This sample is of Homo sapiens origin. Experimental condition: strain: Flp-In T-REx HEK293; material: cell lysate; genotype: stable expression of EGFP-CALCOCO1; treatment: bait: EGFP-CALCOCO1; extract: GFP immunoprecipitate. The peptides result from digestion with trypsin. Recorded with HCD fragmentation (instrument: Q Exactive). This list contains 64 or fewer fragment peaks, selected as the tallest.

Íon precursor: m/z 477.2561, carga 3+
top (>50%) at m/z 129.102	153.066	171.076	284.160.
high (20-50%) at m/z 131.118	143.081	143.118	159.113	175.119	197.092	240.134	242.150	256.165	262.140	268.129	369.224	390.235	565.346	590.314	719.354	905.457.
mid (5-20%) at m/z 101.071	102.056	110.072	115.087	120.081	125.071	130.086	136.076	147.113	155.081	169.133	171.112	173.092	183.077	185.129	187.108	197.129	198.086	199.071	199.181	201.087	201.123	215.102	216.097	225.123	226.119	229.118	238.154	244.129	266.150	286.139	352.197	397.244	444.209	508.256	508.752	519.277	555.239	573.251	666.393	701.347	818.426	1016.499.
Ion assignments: y1 +K = 147.113 | y2 +D = 262.140 | y3 +K = 390.235 | y4 +E = 519.277 | y5 +A = 590.314 | y6 +E = 719.354 | y7 +V = 818.426 | y8 +S = 905.457 | b2 +(ac)-AG = 171.076 | b3 +L = 284.160 | b4 +L = 397.244 | y1-H2O = 129.102 | y1-NH3 = 130.086 | y2-H2O = 244.129 | y3-NH3++ = 187.108 | y6-H2O = 701.347 | y9-H2O++ = 508.256 | y9-NH3++ = 508.752 | b2-H2O = 153.066 | b3-H2O = 266.150 | a2 = 143.081 | a3 = 256.165 | internal GL-CO = 143.118 | internal GL = 171.112 | internal EA-CO = 173.092 | internal EA-H2O = 183.077 | internal QS-H2O = 198.086 | internal EA = 201.087 | internal VE-CO = 201.123 | internal QS = 216.097 | internal VE = 229.118 | internal LQ = 242.150 | internal QSVE = 444.209 | imm Q = 101.071 | imm E = 102.056
Top hit: (ac)-AGLLQSVEAEKDK
Conf.: 85%
Not ruled out: -
Modified residues: acetylation on the N-terminus | Formula: C61H104N16O23 | Calculated mass: 1428.7460 Da | Matched intensity: 66% | Source protein: Calcium-binding and coiled-coil domain-containing protein 1 (CALCOCO1, Q9P1Z2) | Protein positions: 413-425 | Organism: Homo sapiens | Precursor neutral mass: 1428.746 Da